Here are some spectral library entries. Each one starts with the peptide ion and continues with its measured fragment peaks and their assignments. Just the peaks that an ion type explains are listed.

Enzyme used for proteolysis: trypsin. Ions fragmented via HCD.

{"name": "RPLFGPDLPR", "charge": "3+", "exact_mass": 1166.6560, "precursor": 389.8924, "mass_to_charge": [112.088, 120.081, 127.087, 155.082, 157.110, 158.094, 175.120, 183.150, 185.091, 211.145, 213.089, 237.136, 254.163, 255.144, 270.110, 272.173, 290.166, 299.172, 339.251, 349.237, 367.247, 385.258, 482.276, 486.320, 500.285, 514.315, 543.343, 571.338, 597.336, 636.348, 654.359, 783.417], "y": [0.05, 1.00, 0.12, 0.07, 0.04, 0.03, 0.24, 0.06, 0.03, 0.04, 0.11, 0.02, 0.13, 0.14, 0.08, 0.34, 0.02, 0.24, 0.10, 0.08, 0.51, 0.38, 0.03, 0.18, 0.48, 0.18, 0.14, 0.33, 0.17, 0.02, 0.16, 0.09], "ann": ["R-NH3 immonium", "F immonium", "int(GP-CO)", "int(GP)", "y(1)-H2O", "y(1)-NH3", "y(1)", "int(PL-CO)", "int(PD-CO)", "int(PL)", "int(PD)", "b(2)-NH3", "b(2)", "y(2)-NH3", "int(GPD)", "y(2)", "y(5)-H2O^2", "y(5)^2", "a(3)", "b(3)-H2O", "b(3)", "y(3)", "y(4)-H2O", "a(4)", "y(4)", "b(4)", "a(5)", "b(5)", "y(5)", "y(6)-H2O", "y(6)", "b(7)"]}
Chance of being right: 0.99

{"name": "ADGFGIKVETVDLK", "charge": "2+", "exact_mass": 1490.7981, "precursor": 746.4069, "mass_to_charge": [120.081, 129.103, 130.087, 147.113, 159.077, 173.129, 177.103, 187.072, 201.125, 205.098, 242.187, 244.094, 260.198, 262.119, 316.152, 375.226, 377.146, 420.189, 430.173, 448.186, 533.274, 557.334, 561.268, 575.345, 653.378, 704.386, 710.892, 785.446, 788.435, 803.455, 917.476, 931.550, 1018.525, 1044.643, 1101.658, 1232.621], "y": [0.37, 1.00, 0.47, 0.95, 0.13, 0.11, 0.11, 0.19, 0.11, 0.07, 0.15, 0.27, 0.96, 0.10, 0.07, 0.21, 0.09, 0.08, 0.07, 0.15, 0.17, 0.08, 0.12, 0.12, 0.21, 0.17, 0.07, 0.11, 0.19, 0.30, 0.14, 0.43, 0.09, 0.07, 0.22, 0.36], "ann": ["F immonium", "y(1)-H2O", "y(1)-NH3", "y(1)", "a(2)", "int(TV-CO)", "int(GF-CO)", "b(2)", "int(TV)", "int(GF)", "y(2)-H2O", "b(3)", "y(2)", "int(GFG)", "int(TVD)", "y(3)", "int(DGFG)", "a(5)", "b(5)-H2O", "b(5)", "a(6)", "y(5)-H2O", "b(6)", "y(5)", "y(12)^2", "y(6)", "y(13)^2", "y(7)-H2O", "b(8)", "y(7)", "b(9)", "y(8)", "b(10)", "y(9)", "y(10)", "b(12)"]}
Chance of being right: 0.99

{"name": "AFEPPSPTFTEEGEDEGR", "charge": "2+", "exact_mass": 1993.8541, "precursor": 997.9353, "mass_to_charge": [120.081, 157.097, 175.120, 181.098, 185.093, 191.119, 195.114, 199.109, 209.094, 219.114, 227.103, 232.141, 264.135, 282.146, 348.157, 361.185, 383.195, 476.213, 601.297, 629.301, 662.277, 683.794, 718.304, 727.316, 775.837, 791.318, 824.363, 920.359, 1021.407, 1168.474, 1366.582, 1453.612, 1550.666, 1647.721], "y": [0.13, 0.04, 0.09, 0.03, 0.05, 0.17, 0.04, 0.04, 0.02, 0.15, 0.05, 0.07, 0.03, 0.13, 0.03, 0.12, 0.04, 0.04, 0.05, 0.02, 0.07, 0.08, 0.03, 0.03, 0.07, 0.05, 1.00, 0.05, 0.09, 0.07, 0.25, 0.07, 0.15, 0.08], "ann": ["F immonium", "int(PS-CO)", "y(1)", "int(PT-H2O)", "int(PS)", "a(2)", "int(PP)", "int(PT)", "int(EP-H2O)", "b(2)", "int(EP)", "y(2)", "int(PPS-H2O)", "int(PPS)", "b(3)", "y(3)", "int(PSPT)", "y(4)", "a(6)", "b(6)", "y(6)", "y(12)^2", "y(13)-H2O^2", "y(13)^2", "y(14)^2", "y(7)", "y(15)^2", "y(8)", "y(9)", "y(10)", "y(12)", "y(13)", "y(14)", "y(15)"]}
Chance of being right: 0.99